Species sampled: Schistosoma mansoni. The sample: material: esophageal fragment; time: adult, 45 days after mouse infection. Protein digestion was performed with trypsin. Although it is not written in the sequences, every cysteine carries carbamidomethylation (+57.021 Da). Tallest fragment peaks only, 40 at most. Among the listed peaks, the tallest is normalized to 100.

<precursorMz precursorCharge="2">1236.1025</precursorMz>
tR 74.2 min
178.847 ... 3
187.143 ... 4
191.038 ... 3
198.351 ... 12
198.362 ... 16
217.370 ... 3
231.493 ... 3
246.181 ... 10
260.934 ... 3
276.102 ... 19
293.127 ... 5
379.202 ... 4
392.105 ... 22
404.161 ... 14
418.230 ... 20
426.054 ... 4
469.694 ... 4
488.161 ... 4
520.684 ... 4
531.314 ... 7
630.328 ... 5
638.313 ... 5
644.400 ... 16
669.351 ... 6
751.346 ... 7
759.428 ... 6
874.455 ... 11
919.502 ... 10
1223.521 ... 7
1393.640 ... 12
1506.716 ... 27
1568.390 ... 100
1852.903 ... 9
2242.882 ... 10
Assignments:
m/z 246.18: y2 +VK
m/z 418.23: y4 +GD
m/z 531.31: y5 +I
m/z 644.40: y6 +L
m/z 759.43: y7 +D
m/z 874.46: y8 +D
m/z 1393.64: y12
m/z 1506.72: y13 +L
m/z 187.14: a2
m/z 404.16: int(M(ox)QQ)
m/z 488.16: int(QEDD)
Best candidate: TLM(ox)QQTFVLDFQEDDLIGDVK
How sure: very likely, 90%
Runners-up: nothing close
Modifications: oxidation on M3
Share of listed intensity explained: 33%
Cleavages seen: 8 of 20
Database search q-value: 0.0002
Protein's organism: Schistosoma mansoni
Precursor neutral mass: 2470.190 Da
Stretches of unproven order: T1-V8, D10-E13, G18-D19, V20-K21